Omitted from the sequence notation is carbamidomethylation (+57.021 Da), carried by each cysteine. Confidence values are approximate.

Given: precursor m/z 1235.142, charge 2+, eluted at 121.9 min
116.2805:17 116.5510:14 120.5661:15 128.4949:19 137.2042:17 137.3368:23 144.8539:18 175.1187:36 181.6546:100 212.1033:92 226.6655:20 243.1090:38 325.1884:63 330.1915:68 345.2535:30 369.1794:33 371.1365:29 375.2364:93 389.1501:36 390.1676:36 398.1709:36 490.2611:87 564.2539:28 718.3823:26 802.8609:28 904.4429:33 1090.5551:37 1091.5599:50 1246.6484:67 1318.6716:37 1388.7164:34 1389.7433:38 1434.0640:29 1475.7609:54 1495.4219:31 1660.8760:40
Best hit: TAQNPNLAALSAAGVSVWLDDLSR
Confidence in the match: 90%
Next best: -
Elemental formula: C107H173N31O36 | Calculated mass: 2468.2660 Da | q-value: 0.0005 | Protein: Transaldolase (tal, P9WG33) | Measured neutral mass: 2468.269 Da
Fragment matches: 375.2364 = y3; 490.2611 = y4; 1246.6484 = y11; 325.1884 = int(PNL); 1475.7609 = y14; 1091.5599 = y9 isotope; 1090.5551 = y9; 175.1187 = y1; 398.1709 = b4-NH3; 1388.7164 = y13; 904.4429 = y7; 718.3823 = y6

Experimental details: The origin of the sample is Mycobacterium tuberculosis H37Rv. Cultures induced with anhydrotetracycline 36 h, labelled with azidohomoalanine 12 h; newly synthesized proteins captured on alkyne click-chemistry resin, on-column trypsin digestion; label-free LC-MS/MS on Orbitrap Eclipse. Proteolysis was carried out with trypsin. MS/MS acquired on Orbitrap Eclipse.